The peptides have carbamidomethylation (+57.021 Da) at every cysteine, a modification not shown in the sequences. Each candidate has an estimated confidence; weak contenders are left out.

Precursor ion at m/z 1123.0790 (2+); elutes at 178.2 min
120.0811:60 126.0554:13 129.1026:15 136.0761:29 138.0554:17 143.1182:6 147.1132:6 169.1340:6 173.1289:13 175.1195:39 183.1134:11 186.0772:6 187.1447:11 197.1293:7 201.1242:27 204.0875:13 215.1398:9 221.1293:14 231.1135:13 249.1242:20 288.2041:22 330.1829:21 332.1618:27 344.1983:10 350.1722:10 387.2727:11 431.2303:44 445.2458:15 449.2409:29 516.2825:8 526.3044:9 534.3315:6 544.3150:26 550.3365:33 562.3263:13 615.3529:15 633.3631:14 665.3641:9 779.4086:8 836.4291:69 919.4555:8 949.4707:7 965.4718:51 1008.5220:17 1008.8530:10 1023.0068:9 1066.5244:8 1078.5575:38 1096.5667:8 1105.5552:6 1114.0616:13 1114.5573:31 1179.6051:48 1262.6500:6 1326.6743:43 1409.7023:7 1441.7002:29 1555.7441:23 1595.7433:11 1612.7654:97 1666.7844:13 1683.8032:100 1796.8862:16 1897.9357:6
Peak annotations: y1 +R at 175.1195 | y2 +L at 288.2041 | y3 +V at 387.2727 | y4 +Y at 550.3365 | y5 +D at 665.3641 | y6 +N at 779.4086 | y7 +G at 836.4291 | y8 +E at 965.4718 | y9 +L at 1078.5575 | y10 +T at 1179.6051 | y11 +F at 1326.6743 | y12 +D at 1441.7002 | y13 +N at 1555.7441 | y14 +G at 1612.7654 | y15 +A at 1683.8032 | y16 +I at 1796.8862 | y17 +T at 1897.9357 | y17 2+ at 949.4707 | y18 2+ +F at 1023.0068 | b2 +VT at 201.1242 | b4 +FT at 449.2409 | b5 +I at 562.3263 | b6 +A at 633.3631 | b9 +GND at 919.4555 | b10 +F at 1066.5244 | b13 +TLE at 1409.7023 | y14-NH3 at 1595.7433 | y15-NH3 at 1666.7844 | b2-H2O at 183.1134 | b3-H2O at 330.1829 | b4-H2O at 431.2303 | b5-H2O at 544.3150 | b6-H2O at 615.3529 | b12-H2O at 1262.6500 | a2 at 173.1289 | a5 at 534.3315 | precursor-H2O 2+ at 1114.0616 | precursor-NH3 2+ at 1114.5573 | internal TI-CO at 187.1447 | internal TI-H2O at 197.1293 | internal TI at 215.1398 | internal TF-CO at 221.1293 | internal TF-H2O at 231.1135 | internal TF at 249.1242 | internal TFT-H2O at 332.1618 | internal TFT at 350.1722 | Imm-F at 120.0811 | Imm-Y at 136.0761
ID: VTFTIAGNDFTLEGNDYVLR
Posterior probability: 99%
Chemical formula: C101H153N25O33
Calculated mass: 2244.1063 Da
Precursor error: +16.6 ppm
Intensity explained: 88%
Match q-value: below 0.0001
From protein: Aspartic protease (CatD, Q7Z1E4)
Position in protein: 312-331
Taxon: Bombyx mori

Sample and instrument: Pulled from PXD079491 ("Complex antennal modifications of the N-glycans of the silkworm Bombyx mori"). Sample species: Bombyx mori. Silkworm proteins, HILIC-enriched and trypsin-digested in solution (or gel bands in-gel digested), run on an Ultimate 3000 nano-HPLC with PepMap precolumn and a Q Exactive HF by LC-MS/MS. Recorded for this sample: extract: HILIC glycopeptide enrichment, trypsin in-solution digest. The proteins underwent trypsin digestion. Recorded with HCD fragmentation (instrument: Q Exactive HF).